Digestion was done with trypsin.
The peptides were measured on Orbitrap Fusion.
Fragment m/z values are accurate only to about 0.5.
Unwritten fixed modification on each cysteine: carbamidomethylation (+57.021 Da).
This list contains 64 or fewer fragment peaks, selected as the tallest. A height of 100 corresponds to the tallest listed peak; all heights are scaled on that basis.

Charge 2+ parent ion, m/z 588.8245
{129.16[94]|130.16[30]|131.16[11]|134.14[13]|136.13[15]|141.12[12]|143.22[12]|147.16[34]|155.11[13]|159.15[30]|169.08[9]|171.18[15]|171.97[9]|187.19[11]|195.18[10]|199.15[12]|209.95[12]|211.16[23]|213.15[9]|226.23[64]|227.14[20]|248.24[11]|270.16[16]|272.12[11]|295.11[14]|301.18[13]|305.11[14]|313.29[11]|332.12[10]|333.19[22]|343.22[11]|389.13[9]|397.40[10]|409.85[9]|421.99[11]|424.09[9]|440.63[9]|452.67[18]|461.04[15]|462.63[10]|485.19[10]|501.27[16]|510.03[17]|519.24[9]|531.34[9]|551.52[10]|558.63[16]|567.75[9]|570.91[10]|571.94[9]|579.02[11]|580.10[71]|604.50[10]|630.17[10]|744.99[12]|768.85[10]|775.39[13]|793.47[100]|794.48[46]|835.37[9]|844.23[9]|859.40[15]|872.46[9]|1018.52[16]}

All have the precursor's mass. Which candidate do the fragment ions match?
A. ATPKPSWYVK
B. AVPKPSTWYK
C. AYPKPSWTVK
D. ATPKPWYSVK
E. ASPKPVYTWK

The answer is E, ASPKPVYTWK.

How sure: very strong
Peak assignments: 147.16 -> y1+ | 333.19 -> y2+ | 793.47 -> y6+ | 397.40 -> y6++ | 1018.52 -> y8+ | 510.03 -> y8++ | 129.16 -> y1-H2O+ | 775.39 -> y6-H2O+ | 141.12 -> b2-H2O+ | 580.10 -> precursor-H2O++ | 136.13 -> Imm-Y | 159.15 -> Imm-W | 794.48 -> y6+ iso1